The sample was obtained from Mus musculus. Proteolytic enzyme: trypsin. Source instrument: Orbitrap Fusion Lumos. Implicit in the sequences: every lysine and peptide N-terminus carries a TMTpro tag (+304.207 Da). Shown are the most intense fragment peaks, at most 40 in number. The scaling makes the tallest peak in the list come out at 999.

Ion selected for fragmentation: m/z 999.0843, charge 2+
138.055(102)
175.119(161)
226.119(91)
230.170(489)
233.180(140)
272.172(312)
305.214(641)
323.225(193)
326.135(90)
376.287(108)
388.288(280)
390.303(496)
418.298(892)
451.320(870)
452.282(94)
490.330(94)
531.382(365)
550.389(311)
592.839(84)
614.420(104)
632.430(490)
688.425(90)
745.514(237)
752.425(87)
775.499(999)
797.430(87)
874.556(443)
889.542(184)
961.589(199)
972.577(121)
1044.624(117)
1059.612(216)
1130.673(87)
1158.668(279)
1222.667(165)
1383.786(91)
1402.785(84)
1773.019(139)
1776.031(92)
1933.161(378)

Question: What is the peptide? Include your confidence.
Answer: ILTLESM(ox)NPQVK
ID confidence: near certain

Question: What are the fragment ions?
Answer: {"226.12": "internal PQ", "305.21": "whole tag", "390.30": "a1", "418.30": "b1", "451.32": "y1", "531.38": "b2", "550.39": "y2", "614.42": "b3-H2O", "632.43": "b3", "745.51": "b4", "775.50": "y4", "874.56": "b5", "889.54": "y5", "961.59": "b6", "972.58": "y6-CH4SO", "1044.62": "b7-CH4SO", "1059.61": "y7-CH4SO", "1158.67": "b8-CH4SO", "1222.67": "b8", "1383.79": "b10-CH4SO", "1402.79": "y10-CH4SO"}